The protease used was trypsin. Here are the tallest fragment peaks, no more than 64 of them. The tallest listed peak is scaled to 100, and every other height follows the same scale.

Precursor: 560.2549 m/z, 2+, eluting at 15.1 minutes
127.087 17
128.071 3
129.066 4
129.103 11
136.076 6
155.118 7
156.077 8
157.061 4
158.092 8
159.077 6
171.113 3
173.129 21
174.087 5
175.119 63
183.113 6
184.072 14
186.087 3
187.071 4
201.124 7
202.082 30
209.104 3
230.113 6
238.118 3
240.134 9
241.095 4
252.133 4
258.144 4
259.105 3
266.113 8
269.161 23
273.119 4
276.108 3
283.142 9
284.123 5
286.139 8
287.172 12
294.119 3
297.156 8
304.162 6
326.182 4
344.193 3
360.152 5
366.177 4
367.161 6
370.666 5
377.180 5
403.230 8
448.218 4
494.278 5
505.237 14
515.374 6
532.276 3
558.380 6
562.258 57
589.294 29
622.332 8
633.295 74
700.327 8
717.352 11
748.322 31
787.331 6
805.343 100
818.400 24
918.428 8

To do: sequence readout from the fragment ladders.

The neutral mass of the precursor (m/z 560.2549, 2+) is 1118.495 Da.

The y ladder begins at 19.018 (water plus a proton) and is read from the C-terminus:
y1 175.119: +156.101 = R
y3 377.180: +202.061 = a gap consistent with A + M, or C + V, or D + S
y4 448.218: +71.038 = A
y5 505.237: +57.019 = G
y6 562.258: +57.021 = G
y7 633.295: +71.037 = A
y8 748.322: +115.027 = D
y9 805.343: +57.021 = G
y10 918.428: +113.085 = L/I
Whole peptide (MH+) minus the last y ion: 201.07 = a gap consistent with N + S

Reading, N- to C-terminus: {201.07}LGDAGGA{202.061}R (unresolved stretches are given as masses). Leu and Ile weigh the same, so both are written L.

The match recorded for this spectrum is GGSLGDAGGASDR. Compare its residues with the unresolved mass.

GGS accounts for the 201.07 gap (calc. 201.075).
SD accounts for the 202.061 gap (calc. 202.059).
Its calculated mass is 1118.495 Da, and the precursor gives 1118.495.

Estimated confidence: 0.99
Assignments: 129.066 int. AG; 158.092 y1-NH3; 159.077 int. AS; 171.113 int. LG; 173.129 int. SL-CO; 174.087 a3; 175.119 y1; 183.113 int. SL-H2O; 184.072 b3-H2O; 186.087 int. AGG; 187.071 int. DA; 201.124 int. SL; 202.082 b3; 240.134 int. GSL-H2O; 258.144 int. GSL; 273.119 y2-NH3; 286.139 int. LGD; 297.156 b4-H2O; 360.152 y3-NH3; 377.180 y3; 448.218 y4; 505.237 y5; 562.258 y6; 633.295 y7; 748.322 y8; 787.331 y9-H2O; 805.343 y9; 918.428 y10